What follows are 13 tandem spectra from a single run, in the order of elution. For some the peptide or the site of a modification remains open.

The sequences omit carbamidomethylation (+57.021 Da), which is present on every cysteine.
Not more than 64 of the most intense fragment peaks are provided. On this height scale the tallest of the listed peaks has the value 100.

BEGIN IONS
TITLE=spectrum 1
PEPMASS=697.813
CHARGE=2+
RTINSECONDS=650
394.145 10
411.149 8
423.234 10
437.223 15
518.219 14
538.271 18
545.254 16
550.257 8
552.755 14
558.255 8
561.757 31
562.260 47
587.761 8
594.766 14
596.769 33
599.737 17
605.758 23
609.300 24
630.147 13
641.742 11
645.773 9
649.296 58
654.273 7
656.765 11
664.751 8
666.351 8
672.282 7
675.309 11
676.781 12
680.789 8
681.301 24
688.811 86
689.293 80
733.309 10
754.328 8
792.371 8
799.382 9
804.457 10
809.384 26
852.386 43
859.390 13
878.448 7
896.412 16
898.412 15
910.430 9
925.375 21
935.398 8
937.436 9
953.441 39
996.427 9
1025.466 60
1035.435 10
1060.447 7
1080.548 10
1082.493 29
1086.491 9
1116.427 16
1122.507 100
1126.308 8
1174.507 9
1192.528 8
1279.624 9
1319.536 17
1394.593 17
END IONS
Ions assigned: y3 +FTR at 423.234 | y6 +QEE at 809.384 | y7 +S at 896.412 | y8 +E at 1025.466 | y9 +P at 1122.507 | y9²⁺ at 561.757 | y9-H2O²⁺ at 552.755 | precursor-H2O²⁺ at 688.811 | precursor-NH3²⁺ at 689.293
Interpretation: GNTPESQEEFTR - 0.70

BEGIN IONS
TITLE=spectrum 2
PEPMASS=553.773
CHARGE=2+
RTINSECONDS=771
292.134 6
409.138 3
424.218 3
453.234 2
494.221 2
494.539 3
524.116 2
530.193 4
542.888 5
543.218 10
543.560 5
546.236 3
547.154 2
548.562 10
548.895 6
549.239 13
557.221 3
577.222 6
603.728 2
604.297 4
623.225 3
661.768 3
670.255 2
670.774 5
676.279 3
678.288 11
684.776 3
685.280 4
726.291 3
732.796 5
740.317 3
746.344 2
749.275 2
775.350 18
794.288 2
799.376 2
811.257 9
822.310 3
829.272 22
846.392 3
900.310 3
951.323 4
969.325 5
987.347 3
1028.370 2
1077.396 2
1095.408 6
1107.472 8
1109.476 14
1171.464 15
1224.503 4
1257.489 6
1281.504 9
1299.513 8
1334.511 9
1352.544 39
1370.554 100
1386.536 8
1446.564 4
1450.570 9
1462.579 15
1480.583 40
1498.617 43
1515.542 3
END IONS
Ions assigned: no assignments
Interpretation: no peptide assigned

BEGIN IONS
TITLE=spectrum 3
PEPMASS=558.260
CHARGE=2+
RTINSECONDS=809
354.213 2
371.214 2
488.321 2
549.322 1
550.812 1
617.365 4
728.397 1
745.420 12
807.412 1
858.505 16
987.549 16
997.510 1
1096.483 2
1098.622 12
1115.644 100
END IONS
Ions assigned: no assignments
Interpretation: unassigned
Seems to contain ions of: KELQEIISR, charge 2, m/z 558.33; its peaks: y4 at 488.321 | y5 at 617.365 | y6 at 745.420 | y7 at 858.505 | y8 at 987.549

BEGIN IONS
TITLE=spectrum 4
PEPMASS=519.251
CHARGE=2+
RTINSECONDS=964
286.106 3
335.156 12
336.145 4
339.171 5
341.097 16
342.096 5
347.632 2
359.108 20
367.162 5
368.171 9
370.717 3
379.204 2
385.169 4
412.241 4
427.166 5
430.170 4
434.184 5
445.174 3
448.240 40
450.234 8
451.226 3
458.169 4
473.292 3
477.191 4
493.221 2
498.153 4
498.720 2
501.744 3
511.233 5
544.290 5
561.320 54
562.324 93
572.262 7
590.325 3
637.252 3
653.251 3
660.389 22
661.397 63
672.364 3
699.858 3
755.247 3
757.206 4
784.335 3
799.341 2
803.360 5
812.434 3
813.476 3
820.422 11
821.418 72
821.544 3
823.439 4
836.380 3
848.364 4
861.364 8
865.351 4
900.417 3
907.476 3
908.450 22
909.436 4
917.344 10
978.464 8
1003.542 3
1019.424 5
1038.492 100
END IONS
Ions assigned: no assignments
Interpretation: none found

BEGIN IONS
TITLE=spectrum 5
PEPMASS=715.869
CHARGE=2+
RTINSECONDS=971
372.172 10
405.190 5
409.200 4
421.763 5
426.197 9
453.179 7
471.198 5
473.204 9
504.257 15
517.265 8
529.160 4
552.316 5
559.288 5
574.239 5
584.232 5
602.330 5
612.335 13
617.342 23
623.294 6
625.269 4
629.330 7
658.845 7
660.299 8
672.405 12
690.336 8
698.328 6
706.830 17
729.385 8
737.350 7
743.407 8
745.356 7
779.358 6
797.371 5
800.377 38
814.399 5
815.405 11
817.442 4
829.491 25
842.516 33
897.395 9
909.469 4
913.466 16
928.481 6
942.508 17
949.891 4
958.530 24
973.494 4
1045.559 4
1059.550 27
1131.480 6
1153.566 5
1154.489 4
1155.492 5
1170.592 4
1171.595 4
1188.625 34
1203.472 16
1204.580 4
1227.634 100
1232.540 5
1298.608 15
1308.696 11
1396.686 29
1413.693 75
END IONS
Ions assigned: y4 at 504.257 | y5 +I at 617.342 | y7 +IV at 829.491 | y8 +E at 958.530 | y10 +ET at 1188.625 | y11²⁺ +Q at 658.845 | b4 at 473.204 | b7 +EIV at 814.399 | y10-H2O at 1170.592 | y10-NH3 at 1171.595 | b5-H2O at 584.232 | b7-NH3 at 797.371 | b8-H2O at 909.469
Interpretation: NQETEIVINNTR - 0.90
Probably co-isolated: TTSNLIPPSDAADK, charge 2, m/z 715.36; its peaks: b5 at 517.265 | y8 at 800.377 | y9 at 913.466 | y12 at 1227.634

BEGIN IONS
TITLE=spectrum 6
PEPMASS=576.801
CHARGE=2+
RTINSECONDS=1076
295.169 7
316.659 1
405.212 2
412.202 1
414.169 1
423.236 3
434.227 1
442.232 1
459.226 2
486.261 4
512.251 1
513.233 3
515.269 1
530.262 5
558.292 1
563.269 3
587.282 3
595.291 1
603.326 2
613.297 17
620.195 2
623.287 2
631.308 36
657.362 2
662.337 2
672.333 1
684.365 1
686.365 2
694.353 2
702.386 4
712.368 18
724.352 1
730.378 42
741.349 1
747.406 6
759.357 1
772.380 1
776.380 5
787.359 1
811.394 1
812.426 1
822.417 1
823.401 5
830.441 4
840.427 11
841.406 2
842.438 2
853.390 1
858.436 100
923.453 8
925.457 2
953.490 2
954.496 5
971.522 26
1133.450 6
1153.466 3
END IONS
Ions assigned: no assignments
Interpretation: no reliable match
Seems to contain ions of: EVFNVEDTAK, charge 2, m/z 576.29; its peaks: y4 at 434.227 | y5 at 563.269 | y6 at 662.337 | y7 at 776.380 | y8 at 923.453

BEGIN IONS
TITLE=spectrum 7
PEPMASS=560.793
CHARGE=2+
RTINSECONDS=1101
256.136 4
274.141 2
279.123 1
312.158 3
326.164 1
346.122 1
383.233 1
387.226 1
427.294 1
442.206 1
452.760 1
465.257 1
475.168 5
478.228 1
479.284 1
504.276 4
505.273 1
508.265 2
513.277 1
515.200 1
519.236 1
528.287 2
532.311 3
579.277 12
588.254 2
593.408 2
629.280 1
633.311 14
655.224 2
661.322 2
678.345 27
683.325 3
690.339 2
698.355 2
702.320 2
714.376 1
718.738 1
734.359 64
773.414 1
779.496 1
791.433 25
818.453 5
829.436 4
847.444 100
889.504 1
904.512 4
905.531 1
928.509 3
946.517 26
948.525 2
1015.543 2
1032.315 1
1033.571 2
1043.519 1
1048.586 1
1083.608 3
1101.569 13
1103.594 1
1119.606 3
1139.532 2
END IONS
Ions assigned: y5 at 633.311 | y6 +T at 734.359 | y7 +L at 847.444 | y8 +V at 946.517 | b3 +SSV at 274.141 | b4 +L at 387.226 | y7-H2O at 829.436 | y8-H2O at 928.509 | y9-H2O at 1015.543 | internal-TEDE at 475.168
Interpretation: SSVLTEDELK - 0.95

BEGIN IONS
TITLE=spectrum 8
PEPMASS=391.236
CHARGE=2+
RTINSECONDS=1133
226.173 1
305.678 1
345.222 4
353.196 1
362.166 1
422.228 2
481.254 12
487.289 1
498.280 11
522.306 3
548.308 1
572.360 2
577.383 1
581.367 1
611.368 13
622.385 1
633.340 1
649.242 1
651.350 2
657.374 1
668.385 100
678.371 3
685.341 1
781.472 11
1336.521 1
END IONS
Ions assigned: no assignments
Interpretation: unassigned

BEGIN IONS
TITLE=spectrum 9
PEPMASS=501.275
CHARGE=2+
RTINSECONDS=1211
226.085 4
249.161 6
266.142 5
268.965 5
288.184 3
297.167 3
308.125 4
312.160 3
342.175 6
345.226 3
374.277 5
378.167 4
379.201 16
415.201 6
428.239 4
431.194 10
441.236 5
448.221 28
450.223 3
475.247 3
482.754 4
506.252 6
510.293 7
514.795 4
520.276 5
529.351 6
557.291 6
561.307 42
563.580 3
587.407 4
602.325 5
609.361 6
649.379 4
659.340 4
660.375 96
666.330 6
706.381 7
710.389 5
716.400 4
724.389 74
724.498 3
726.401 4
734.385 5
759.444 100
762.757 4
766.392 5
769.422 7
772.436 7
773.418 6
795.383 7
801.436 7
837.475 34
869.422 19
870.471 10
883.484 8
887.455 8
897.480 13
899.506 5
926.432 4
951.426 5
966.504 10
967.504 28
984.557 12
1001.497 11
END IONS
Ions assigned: y3 +WDK at 448.221 | y4 +I at 561.307 | y5 +V at 660.375 | y6 +V at 759.444 | b3 +NQV at 342.175 | y3-NH3 at 431.194 | y7-NH3 at 870.471 | b2-NH3 at 226.085 | internal-IWD at 415.201
Interpretation: NQVVIWDK - 0.80
Probably co-isolated: YIDVYVTK, charge 2, m/z 500.77; its peaks: y4 at 510.293 | y5 at 609.361 | y6 at 724.389 | y7 at 837.475

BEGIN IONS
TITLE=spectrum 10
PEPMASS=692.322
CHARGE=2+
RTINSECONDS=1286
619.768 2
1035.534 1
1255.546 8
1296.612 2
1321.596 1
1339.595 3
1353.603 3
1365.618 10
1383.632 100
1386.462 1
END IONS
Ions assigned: no assignments
Interpretation: no confident match

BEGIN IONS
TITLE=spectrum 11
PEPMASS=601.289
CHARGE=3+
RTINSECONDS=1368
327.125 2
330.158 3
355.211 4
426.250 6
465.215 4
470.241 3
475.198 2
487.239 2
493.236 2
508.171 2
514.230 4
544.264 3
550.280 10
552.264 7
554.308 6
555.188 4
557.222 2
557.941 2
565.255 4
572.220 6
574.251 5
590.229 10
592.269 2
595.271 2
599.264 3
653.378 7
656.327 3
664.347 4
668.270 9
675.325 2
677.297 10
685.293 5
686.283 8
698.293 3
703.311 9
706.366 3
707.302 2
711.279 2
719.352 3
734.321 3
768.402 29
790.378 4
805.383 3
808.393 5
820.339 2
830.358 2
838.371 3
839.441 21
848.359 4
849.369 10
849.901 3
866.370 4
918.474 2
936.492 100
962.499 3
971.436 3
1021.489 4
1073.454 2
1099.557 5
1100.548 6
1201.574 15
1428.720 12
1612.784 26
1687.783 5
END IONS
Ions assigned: no assignments
Interpretation: unidentified

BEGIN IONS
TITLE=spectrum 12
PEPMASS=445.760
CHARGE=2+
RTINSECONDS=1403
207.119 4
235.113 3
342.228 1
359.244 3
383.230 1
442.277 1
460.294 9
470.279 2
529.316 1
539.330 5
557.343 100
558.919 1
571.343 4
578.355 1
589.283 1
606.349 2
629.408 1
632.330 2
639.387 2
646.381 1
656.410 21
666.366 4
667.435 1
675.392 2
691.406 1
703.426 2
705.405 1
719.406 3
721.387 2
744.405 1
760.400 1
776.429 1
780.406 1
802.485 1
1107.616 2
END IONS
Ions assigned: y3 +LAR at 359.244 | y4 +T at 460.294 | y5 +P at 557.343 | y6 +V at 656.410 | y4-H2O at 442.277 | y5-H2O at 539.330 | y6-NH3 at 639.387 | internal-PTLA at 383.230
Interpretation: SFVPTLAR - 0.90

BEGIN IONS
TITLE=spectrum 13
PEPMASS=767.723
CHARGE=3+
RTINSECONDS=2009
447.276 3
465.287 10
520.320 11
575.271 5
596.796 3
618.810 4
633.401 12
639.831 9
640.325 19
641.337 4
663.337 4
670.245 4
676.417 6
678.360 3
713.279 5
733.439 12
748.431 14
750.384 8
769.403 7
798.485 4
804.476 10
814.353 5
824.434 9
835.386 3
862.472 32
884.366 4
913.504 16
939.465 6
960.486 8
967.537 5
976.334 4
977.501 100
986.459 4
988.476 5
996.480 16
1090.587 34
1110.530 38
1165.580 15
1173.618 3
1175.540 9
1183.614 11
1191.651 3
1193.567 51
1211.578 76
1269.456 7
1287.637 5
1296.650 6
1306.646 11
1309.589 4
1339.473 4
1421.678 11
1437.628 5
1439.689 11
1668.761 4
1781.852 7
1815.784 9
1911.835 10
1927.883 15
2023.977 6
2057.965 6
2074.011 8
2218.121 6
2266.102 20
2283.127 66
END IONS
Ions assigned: no assignments
Interpretation: none found
Seems to contain ions of: IITHPNFNGNTLDNDIM(ox)LIK, charge 3, m/z 767.07; its peaks: y4 at 520.320 | y5 at 633.401 | y6 at 748.431 | y7 at 862.472 | y8 at 977.501 | y9 at 1090.587

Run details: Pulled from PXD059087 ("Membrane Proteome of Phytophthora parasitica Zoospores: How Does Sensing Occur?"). Taxon: Phytophthora nicotianae. The study asks which membrane proteins of Phytophthora parasitica zoospores could mediate environmental sensing, and whether they are polarized between flagella and cell body. Flagella and cell bodies were separated by vortexing, enriched for membrane proteins, gel-fractionated into bands and analysed by label-free LC-MS/MS in four biological replicates per fraction. Sample details: material: zoospore flagella membrane fraction; time: zoospore stage; medium: V8 liquid medium, then 2% water agar for 7 days, zoospores released in water; extract: membrane-enriched (Mem-PER), SDS-PAGE gel band in-gel tryptic digest. Proteins were digested with trypsin. Instrument = timsTOF Pro.